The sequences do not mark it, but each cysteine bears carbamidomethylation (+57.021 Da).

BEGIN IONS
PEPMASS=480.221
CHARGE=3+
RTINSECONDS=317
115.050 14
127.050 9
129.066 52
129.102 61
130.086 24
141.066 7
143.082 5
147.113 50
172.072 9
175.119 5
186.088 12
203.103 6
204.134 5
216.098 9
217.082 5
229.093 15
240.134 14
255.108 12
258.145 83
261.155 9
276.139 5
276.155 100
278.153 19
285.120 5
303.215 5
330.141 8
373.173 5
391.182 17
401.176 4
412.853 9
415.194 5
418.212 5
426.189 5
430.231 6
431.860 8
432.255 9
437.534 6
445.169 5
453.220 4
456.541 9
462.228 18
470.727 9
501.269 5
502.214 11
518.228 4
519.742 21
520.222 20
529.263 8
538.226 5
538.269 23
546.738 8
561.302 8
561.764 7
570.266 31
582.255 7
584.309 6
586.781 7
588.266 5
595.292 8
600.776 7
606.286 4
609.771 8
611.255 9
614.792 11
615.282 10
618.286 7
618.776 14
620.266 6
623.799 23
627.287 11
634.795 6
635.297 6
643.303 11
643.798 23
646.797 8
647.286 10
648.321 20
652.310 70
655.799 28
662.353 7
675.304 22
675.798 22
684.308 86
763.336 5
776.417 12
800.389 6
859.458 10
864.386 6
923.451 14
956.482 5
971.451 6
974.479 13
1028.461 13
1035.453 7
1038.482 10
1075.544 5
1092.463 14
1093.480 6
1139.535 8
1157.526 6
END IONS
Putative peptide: AGGNTDM[Oxidation]KKEDEK (prob. 99%)
Calculated monoisotopic mass: 1437.6406 Da; Bonds covered: 12 of 12; Protein: Leiomodin-1 (LMOD1, P29536); Residues: 242-254; Precursor neutral mass: 1437.641 Da; Stretches of unproven order: none
Peak identities:
115.050  internal GG
129.066  b2
129.102  y1-H2O
130.086  y1-NH3
147.113  y1
172.072  internal GN
186.088  b3
216.098  internal NT
217.082  internal TD
229.093  internal GGN
258.145  y2-H2O
276.139  internal M[Oxidation]K
276.155  y2
330.141  internal GGNT
373.173  y3-H2O
391.182  y3
401.176  b5
430.231  y7-CH4SO^2
437.534  y11^3
453.220  y7-H2O^2
456.541  y12^3
462.228  y7^2
501.269  internal KKED
502.214  y4-H2O
519.742  y8^2
520.222  y4
538.269  y9-CH4SO^2
570.266  y9^2
582.255  b11^2
595.292  y10-CH4SO^2
618.286  y10-H2O^2
618.776  y10-NH3^2
623.799  y11-CH4SO^2
627.287  y10^2
646.797  y11-H2O^2
647.286  y11-NH3^2
648.321  y5
652.310  y12-CH4SO^2
655.799  y11^2
675.304  y12-H2O^2
675.798  y12-NH3^2
684.308  y12^2
776.417  y6
859.458  y7-CH4SO
923.451  y7
974.479  y8-CH4SO
1038.482  y8
1139.535  y9

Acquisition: The sample analysed here came from Homo sapiens. Recorded for this sample: clinical group: histologically normal; time: adult; material: rectum; extract: SDS-PAGE gel protein fractionation; method: gel fractionation, LTQ Orbitrap Elite; fraction: 13. Enzymatic digestion was performed using trypsin. Which fragmentation method? HCD.